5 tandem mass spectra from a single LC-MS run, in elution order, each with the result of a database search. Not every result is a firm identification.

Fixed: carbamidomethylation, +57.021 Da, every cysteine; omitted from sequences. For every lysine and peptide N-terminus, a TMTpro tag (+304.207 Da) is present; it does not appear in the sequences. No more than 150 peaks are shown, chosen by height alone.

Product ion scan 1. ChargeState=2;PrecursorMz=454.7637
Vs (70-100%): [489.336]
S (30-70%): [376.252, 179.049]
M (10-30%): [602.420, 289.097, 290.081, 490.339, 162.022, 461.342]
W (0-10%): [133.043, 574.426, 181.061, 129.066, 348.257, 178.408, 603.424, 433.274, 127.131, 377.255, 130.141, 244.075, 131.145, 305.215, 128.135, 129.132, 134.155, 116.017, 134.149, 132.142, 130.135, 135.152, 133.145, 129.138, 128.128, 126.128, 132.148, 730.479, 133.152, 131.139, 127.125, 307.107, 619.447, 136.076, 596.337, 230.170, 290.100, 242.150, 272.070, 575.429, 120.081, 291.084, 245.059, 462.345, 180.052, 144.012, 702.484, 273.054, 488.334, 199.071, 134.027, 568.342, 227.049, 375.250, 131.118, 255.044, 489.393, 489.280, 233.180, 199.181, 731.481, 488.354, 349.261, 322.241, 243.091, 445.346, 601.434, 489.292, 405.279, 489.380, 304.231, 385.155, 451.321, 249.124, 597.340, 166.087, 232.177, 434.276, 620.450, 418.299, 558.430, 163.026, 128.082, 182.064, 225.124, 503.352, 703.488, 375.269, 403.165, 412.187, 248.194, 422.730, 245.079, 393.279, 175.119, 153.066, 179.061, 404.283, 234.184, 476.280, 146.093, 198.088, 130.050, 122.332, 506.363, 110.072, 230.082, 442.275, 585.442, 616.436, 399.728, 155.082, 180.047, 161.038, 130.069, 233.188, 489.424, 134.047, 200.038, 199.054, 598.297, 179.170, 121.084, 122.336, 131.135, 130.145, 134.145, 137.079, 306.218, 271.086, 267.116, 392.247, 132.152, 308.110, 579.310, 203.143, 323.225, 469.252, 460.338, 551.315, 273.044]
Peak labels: none
Candidate: unassigned

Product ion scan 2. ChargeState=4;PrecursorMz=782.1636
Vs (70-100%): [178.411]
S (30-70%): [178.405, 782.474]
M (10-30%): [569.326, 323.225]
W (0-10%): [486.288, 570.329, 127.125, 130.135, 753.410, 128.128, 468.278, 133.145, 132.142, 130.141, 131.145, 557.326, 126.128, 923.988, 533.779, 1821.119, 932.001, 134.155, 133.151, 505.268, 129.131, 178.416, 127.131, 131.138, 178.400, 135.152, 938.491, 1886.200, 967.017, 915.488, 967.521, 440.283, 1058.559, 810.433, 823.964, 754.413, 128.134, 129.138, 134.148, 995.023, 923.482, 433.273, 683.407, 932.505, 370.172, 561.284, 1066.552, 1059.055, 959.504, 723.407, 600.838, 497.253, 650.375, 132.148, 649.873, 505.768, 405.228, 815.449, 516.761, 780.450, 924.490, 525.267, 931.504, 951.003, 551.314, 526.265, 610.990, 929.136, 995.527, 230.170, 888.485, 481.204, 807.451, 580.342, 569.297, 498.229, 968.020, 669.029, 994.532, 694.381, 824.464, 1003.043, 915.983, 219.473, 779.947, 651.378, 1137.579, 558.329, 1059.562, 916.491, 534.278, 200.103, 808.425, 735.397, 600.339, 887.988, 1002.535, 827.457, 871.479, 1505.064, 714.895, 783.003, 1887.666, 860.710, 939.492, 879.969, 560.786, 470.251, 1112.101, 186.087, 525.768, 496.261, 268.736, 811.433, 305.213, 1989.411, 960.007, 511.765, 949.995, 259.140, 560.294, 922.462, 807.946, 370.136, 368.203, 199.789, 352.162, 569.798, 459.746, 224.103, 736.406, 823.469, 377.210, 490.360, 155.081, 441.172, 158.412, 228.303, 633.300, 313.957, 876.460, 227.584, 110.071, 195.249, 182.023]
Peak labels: none
Candidate: no peptide assigned

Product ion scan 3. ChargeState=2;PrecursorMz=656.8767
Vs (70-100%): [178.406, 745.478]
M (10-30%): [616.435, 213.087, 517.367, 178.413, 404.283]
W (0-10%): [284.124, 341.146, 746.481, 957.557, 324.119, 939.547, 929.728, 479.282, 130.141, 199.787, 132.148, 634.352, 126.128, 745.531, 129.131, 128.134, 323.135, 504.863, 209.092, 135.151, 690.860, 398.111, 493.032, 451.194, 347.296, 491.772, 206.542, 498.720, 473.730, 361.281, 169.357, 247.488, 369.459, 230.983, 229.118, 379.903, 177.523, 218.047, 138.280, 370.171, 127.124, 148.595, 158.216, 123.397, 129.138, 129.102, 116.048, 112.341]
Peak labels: none
Candidate: none found

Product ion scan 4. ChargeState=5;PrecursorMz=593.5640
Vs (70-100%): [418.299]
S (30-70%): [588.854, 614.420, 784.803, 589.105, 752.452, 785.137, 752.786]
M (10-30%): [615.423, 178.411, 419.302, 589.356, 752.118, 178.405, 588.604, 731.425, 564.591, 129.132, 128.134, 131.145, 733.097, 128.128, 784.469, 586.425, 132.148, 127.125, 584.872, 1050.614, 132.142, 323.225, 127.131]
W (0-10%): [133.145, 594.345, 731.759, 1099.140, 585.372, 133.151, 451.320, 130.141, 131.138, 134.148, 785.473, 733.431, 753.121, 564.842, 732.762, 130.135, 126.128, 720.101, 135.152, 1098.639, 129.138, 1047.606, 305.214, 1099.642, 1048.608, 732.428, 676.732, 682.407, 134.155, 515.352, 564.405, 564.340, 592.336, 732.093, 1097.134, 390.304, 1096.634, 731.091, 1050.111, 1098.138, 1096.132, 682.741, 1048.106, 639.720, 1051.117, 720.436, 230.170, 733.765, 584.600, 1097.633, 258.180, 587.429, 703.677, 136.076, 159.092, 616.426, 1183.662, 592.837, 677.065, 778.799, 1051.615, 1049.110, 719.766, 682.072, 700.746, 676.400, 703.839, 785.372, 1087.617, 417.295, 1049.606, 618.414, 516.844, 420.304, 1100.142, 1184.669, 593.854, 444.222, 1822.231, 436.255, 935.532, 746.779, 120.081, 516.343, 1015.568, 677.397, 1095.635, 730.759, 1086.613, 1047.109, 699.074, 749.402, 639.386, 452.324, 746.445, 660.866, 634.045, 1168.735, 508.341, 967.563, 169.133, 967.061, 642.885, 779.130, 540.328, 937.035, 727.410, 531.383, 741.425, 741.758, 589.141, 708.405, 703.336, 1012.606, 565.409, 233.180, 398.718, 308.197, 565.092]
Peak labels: none
Candidate: none found

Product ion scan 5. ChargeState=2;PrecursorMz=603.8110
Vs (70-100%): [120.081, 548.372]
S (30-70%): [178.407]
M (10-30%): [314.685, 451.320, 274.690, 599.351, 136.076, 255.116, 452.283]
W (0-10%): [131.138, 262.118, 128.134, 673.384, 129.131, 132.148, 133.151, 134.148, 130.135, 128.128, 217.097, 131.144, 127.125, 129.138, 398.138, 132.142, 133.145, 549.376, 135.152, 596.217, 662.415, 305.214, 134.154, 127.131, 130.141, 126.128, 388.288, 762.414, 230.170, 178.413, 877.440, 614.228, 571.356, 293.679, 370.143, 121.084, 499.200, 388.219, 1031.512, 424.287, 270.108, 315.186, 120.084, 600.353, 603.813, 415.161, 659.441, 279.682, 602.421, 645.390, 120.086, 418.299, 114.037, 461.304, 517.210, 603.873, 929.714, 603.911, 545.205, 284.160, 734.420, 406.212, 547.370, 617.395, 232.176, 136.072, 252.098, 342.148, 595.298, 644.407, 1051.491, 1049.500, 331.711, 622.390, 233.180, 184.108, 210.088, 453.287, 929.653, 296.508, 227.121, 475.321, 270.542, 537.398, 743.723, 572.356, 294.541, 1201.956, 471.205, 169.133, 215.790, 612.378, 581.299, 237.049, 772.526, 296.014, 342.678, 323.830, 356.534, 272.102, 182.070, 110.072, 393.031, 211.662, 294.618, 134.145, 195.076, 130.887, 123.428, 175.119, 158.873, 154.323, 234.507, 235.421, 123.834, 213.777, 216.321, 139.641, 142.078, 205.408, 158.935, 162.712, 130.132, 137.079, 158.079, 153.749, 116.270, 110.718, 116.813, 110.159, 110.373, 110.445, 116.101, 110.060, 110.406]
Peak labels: none
Candidate: not identified

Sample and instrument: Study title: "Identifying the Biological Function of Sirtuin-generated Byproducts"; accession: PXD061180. The sample was obtained from Homo sapiens. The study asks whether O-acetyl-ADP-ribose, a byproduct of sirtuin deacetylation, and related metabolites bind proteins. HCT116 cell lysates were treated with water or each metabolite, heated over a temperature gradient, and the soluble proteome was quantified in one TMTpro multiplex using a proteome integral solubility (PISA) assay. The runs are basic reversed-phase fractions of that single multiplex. Experimental condition: strain: HCT116; material: cell lysate; extract: soluble fraction after 48-58 °C heat gradient; multiplexed treatments: water control, O-acetyl-ADP-ribose, ADP-ribose, nicotinamide, NAD, AMP (1 mM each). Protease: trypsin. The fragmentation method was HCD, and the measurements were made on Orbitrap Fusion Lumos.